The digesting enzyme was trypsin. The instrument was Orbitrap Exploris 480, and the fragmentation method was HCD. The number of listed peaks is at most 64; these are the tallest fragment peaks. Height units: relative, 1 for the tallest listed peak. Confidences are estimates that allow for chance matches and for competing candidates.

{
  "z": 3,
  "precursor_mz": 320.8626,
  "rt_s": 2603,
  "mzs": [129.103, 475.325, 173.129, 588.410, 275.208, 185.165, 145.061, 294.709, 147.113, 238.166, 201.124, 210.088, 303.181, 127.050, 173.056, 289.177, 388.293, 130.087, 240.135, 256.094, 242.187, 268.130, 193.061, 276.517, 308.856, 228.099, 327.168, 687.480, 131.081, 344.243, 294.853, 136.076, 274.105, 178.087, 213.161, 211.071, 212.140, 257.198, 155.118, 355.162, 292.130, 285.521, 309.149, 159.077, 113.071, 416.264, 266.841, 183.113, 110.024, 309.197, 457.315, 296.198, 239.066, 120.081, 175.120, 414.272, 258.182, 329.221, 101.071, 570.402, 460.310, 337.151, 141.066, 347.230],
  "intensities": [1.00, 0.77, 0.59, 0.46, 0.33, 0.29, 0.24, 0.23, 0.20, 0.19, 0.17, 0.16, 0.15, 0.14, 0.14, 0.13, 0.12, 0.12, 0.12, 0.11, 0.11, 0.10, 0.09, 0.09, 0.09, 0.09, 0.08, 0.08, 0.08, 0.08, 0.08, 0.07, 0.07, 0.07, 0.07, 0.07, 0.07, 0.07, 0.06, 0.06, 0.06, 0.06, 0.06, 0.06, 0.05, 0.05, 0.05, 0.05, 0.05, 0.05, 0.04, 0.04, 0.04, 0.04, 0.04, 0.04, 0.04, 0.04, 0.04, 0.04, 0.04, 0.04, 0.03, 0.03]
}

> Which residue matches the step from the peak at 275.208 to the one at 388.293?
The gap equals 113.085 and corresponds to leucine or isoleucine (L/I), which has a residue mass of 113.084.

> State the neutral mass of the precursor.
Subtract 1.00728 from the m/z and multiply the result by 3: 959.566 Da.

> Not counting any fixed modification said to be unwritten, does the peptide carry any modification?
No modifications to list.

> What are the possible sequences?
DGTVISLKK
Probability: 99%
Could also be: none close

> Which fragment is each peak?
y1-H2O at 129.103 | y1-NH3 at 130.087 | internal GT-CO at 131.081 | internal GT-H2O at 141.066 | a2 at 145.061 | y1 at 147.113 | internal GT at 159.077 | b2 at 173.056 | internal TV-CO at 173.129 | internal TV-H2O at 183.113 | internal VI-CO at 185.165 | internal TV at 201.124 | internal VI at 213.161 | y4++ at 238.166 | internal LK at 242.187 | b3-H2O at 256.094 | y2-H2O at 257.198 | y2-NH3 at 258.182 | b3 at 274.105 | y2 at 275.208 | y5++ at 294.709 | internal SLK at 329.221 | y6++ at 344.243 | b4-H2O at 355.162 | y3 at 388.293 | y8-H2O++ at 414.272 | y4-H2O at 457.315 | y4 at 475.325 | y5-H2O at 570.402 | y5 at 588.410 | y6 at 687.480